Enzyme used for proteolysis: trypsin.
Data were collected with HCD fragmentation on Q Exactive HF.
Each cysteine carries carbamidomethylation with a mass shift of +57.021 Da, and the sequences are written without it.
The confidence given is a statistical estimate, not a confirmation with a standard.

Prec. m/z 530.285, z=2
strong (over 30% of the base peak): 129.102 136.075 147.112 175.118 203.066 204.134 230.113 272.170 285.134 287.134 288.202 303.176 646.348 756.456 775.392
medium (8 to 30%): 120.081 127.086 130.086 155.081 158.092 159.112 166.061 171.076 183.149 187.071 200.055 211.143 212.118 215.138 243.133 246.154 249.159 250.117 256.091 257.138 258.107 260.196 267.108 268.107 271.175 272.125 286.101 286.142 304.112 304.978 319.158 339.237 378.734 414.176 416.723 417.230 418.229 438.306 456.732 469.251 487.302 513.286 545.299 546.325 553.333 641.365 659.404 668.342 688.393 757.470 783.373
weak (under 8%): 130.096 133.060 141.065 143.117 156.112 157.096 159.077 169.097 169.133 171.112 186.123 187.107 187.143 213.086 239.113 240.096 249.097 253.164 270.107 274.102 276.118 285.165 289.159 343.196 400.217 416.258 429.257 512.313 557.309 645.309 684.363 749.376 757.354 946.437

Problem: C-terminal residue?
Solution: K = lysine.

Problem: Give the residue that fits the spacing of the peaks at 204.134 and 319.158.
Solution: The gap amounts to 115.024; the matching residue is aspartate (D) at residue mass 115.027.

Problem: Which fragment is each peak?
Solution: 147.112 = y1 | 204.134 = y2 | 319.158 = y3 | 418.229 = y4 | 546.325 = y5 | 659.404 = y6 | 756.456 = y7 | 378.734 = y7^2 | 429.257 = y8^2 | 203.066 = b2 | 304.112 = b3 | 129.102 = y1-18 | 130.086 = y1-17 | 186.123 = y2-18 | 187.107 = y2-17 | 400.217 = y4-18 | 286.101 = b3-18 | 276.118 = a3

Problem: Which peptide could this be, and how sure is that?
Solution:
  SN[+0.9840]TPIKVDGK	very strong, 98%

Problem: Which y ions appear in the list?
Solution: y1, y2, y3, y4, y5, y6, y7 and y8.

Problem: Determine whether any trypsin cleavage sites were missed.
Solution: Yes, 1: after K6.

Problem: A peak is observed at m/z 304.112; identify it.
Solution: m/z 304.112 is assigned as b3, that is, the first 3 residues (SNT), charge 1+.

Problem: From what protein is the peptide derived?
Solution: Glucose-6-phosphate isomerase (Gpi, P06745), residues 107 to 116 (shared; other genes: 1).